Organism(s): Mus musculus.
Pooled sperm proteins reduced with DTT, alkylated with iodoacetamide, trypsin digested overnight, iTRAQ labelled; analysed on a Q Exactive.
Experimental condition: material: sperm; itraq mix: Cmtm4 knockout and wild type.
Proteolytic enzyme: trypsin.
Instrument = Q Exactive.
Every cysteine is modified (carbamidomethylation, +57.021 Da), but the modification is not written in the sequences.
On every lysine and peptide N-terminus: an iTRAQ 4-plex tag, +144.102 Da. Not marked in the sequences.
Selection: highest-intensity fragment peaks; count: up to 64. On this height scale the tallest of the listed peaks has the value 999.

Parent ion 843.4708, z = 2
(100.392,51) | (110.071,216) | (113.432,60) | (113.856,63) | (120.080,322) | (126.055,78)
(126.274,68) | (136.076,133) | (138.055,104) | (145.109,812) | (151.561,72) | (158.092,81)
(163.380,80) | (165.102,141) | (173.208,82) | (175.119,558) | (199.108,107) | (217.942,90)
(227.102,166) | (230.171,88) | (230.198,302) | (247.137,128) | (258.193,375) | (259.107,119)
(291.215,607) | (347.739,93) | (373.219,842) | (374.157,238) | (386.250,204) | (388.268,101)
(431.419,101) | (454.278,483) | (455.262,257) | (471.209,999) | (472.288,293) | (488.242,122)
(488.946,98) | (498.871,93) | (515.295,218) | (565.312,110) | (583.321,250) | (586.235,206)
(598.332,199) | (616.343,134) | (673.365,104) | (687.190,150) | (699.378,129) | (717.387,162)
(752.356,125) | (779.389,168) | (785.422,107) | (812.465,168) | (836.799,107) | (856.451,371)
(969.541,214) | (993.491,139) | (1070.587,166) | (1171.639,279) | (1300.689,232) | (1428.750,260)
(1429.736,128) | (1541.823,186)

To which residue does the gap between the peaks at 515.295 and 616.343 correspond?
Between the peaks lies a gap of 101.048, matching threonine (T), for which the residue mass is 101.048.

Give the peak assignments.
145.109 tag ion; 175.119 y1; 454.278 y4-H2O; 258.193 b1; 856.451 y8; 230.198 a1; 472.288 y4; 1171.639 y11; 1428.750 y13; 455.262 y4-NH3; 583.321 y5-NH3; 1300.689 y12; 515.295 b3; 969.541 y9; 386.250 b2; 598.332 b4-H2O; 812.465 b6-H2O; 1070.587 y10; 717.387 b5; 616.343 b4; 699.378 b5-H2O; 785.422 y7; 158.092 y1-NH3

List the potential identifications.
* LQETTLAANQPLSR, 0.99

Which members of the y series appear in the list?
y1, y4, y7, y8, y9, y10, y11, y12 and y13.